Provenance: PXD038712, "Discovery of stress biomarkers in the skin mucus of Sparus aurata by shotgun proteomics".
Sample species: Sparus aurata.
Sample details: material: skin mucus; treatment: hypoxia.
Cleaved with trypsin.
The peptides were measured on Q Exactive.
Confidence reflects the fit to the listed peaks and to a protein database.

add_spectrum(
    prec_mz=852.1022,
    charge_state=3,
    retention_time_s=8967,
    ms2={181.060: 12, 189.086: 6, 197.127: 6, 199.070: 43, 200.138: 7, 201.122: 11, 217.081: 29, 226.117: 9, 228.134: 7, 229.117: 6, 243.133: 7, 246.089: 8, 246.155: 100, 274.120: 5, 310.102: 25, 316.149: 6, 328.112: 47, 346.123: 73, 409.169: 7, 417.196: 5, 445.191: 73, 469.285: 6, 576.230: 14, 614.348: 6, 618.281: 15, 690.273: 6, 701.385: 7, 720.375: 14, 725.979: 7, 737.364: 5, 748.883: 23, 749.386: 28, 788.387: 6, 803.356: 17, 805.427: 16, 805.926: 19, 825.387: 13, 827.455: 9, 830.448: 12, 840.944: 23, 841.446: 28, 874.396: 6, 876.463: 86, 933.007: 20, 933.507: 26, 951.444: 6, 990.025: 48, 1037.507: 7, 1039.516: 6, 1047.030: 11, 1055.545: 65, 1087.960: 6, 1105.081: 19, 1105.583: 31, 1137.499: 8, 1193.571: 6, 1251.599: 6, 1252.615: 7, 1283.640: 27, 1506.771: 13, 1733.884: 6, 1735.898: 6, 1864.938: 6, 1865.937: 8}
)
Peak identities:
* 246.155 = y2
* 876.463 = y16^2
* 346.123 = b3
* 445.191 = b4
* 1055.545 = y19^2
* 990.025 = y18^2
* 328.112 = b3-H2O
* 199.070 = b2-H2O
* 1105.583 = y20^2 isotope
* 217.081 = b2
* 749.386 = y13^2 isotope
* 841.446 = y15^2 isotope
* 1283.640 = y11
* 933.507 = y17^2 isotope
* 748.883 = y13^2
* 840.944 = y15^2
* 933.007 = y17^2
* 1105.081 = y20^2
* 805.926 = y14^2 isotope
* 803.356 = b7
* 805.427 = y14^2
* 720.375 = y12^2
* 576.230 = b5
* 825.387 = y7
* 1047.030 = y19-NH3^2
* 201.122 = internal EV-CO
* 246.089 = internal MN
* 228.134 = internal NI
* 200.138 = internal NI-CO
* 189.086 = a2
* 1039.516 = y9
* 690.273 = b6
* 316.149 = internal SEV
* 229.117 = internal EV
* 874.396 = b8
* 417.196 = a4
Top hit: [+42.0106]-SSEVMNIAALGRPFTLGMLYDAR
Conf.: 0.99
Modified residues: acetylation on the N-terminus; Formula: C112H180N30O34S2; Precursor error: +5.0 ppm; Matched intensity: 81%; Bond coverage: 14 of 22; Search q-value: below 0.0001